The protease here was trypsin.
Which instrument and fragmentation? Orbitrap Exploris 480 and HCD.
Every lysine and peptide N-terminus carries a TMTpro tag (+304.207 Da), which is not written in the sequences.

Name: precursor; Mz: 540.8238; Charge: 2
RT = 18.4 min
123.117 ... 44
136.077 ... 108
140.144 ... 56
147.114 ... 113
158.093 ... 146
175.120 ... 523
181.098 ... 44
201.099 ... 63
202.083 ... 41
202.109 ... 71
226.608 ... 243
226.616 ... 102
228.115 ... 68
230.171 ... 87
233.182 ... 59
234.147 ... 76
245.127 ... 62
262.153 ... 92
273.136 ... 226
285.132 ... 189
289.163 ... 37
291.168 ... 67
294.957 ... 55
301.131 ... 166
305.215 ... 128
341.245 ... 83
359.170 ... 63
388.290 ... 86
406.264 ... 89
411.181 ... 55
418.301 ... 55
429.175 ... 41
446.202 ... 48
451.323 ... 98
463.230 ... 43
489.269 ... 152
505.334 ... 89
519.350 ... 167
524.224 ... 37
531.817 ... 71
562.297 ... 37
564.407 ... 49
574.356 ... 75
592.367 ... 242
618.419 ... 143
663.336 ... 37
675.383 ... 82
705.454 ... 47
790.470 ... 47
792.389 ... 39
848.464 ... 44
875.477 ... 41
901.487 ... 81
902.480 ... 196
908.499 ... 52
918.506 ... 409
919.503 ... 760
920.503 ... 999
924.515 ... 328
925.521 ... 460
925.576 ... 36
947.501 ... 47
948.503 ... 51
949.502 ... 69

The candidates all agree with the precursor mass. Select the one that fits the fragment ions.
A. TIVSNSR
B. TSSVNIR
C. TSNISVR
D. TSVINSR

A

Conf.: 98%
Explained peaks: 158.09 y1-17 | 175.12 y1 | 245.13 y2-17 | 262.15 y2 | 273.14 y5-17^2 | 305.22 whole tag | 359.17 y3-17 | 406.26 b1 | 446.20 y4-17 | 463.23 y4 | 519.35 b2 | 531.82 precursor-18^2 | 562.30 y5 | 618.42 b3 | 675.38 y6 | 705.45 b4